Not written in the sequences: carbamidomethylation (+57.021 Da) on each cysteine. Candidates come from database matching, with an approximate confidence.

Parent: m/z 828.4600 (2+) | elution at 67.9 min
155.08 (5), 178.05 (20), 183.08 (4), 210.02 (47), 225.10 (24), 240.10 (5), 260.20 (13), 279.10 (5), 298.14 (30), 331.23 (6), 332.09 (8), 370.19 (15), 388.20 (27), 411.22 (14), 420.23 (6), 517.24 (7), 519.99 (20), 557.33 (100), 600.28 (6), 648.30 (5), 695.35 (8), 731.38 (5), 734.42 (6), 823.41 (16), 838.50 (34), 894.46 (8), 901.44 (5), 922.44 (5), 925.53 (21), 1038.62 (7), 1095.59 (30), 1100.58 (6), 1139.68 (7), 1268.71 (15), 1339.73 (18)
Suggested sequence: GMKAETLSPAIPEALK (prob. 0.90)
Modified residues: none
Elemental formula: C73H126N18O23S
Theoretical neutral mass: 1654.8964 Da
Precursor error: +5.5 ppm
Intensity explained: 59%
Organism: Salmo salar
Stretches of unproven order: G1-M2, P9-I11, P12-E13, L15-K16
Fragment assignments: 260.20 y2, 298.14 PEA internal, 331.23 y3, 370.19 b4-H2O, 388.20 b4, 411.22 AIPE internal, 517.24 b5, 557.33 y5, 600.28 b6-H2O, 731.38 b7, 734.42 y14++, 838.50 y8, 925.53 y9, 1038.62 y10, 1139.68 y11, 1268.71 y12, 1339.73 y13

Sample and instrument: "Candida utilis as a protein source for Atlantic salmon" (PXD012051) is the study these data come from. Species sampled: Salmo salar. Conditions of this sample: material: blood plasma. Digestion enzyme: trypsin. The data come from Q Exactive.